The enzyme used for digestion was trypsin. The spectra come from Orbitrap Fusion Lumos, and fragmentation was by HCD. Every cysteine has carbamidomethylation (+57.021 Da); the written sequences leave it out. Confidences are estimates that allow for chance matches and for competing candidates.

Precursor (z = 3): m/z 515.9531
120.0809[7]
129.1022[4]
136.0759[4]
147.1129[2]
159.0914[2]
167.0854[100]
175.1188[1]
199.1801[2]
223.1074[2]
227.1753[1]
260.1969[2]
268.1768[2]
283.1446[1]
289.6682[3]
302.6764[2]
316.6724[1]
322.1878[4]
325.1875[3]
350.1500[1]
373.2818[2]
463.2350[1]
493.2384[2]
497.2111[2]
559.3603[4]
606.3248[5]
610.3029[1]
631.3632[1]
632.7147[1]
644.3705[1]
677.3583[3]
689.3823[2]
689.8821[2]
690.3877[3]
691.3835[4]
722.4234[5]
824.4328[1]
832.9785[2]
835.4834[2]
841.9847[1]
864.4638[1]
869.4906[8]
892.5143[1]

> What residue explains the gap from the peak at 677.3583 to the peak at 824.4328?
The two peaks differ by 147.0745; this matches phenylalanine (F), residue mass 147.0684.

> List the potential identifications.
SYKNLAFYWILK
Estimated confidence: 0.99
Alternatives: n/a

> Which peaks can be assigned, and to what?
{"Imm-F": 120.0809, "y1-H2O": 129.1022, "Imm-Y": 136.0759, "y1": 147.1129, "Imm-W": 159.0914, "a2": 223.1074, "y2": 260.1969, "y3": 373.2818, "internal-YWI": 463.2350, "b4": 493.2384, "y4": 559.3603, "b5": 606.3248, "internal-FYWI": 610.3029, "b6": 677.3583, "y5": 722.4234, "b7": 824.4328, "y6": 869.4906}